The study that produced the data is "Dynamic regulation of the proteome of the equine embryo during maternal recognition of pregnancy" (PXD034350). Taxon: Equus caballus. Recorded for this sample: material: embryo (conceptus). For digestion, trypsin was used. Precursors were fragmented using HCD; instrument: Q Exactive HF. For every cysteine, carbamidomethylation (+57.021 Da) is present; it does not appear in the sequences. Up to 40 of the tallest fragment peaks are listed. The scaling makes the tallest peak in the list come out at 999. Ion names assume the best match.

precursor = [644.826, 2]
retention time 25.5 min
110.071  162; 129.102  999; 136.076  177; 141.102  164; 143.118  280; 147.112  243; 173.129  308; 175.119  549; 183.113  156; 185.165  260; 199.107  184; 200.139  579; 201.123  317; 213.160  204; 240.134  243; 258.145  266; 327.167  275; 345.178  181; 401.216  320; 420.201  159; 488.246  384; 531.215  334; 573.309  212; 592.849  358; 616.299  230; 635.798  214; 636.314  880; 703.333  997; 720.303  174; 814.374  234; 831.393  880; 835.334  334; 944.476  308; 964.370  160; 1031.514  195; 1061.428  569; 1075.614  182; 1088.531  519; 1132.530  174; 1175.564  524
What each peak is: {"y1 +R": 175.12, "y3 +PE": 401.22, "y4 +S": 488.25, "y5 +Q": 616.30, "y6 +S": 703.33, "y7 +Q": 831.39, "y8 +L": 944.48, "y9 +S": 1031.51, "y10 +G": 1088.53, "y11 +S": 1175.56, "b2 +IS": 201.12, "b3 +G": 258.15, "b4 +S": 345.18, "y7-NH3": 814.37, "b2-H2O": 183.11, "b3-H2O": 240.13, "b4-H2O": 327.17, "a2": 173.13, "prec-NH3++": 636.31}
Top candidate: ISGSLQSQSPER
ID confidence: 0.99
Molecular formula: C52H89N17O21; Explained intensity: 56%; Bond coverage: 10 of 11; Protein: Signal recognition particle subunit SRP72 (SRP72, A0A5F5Q168); Organism: Equus caballus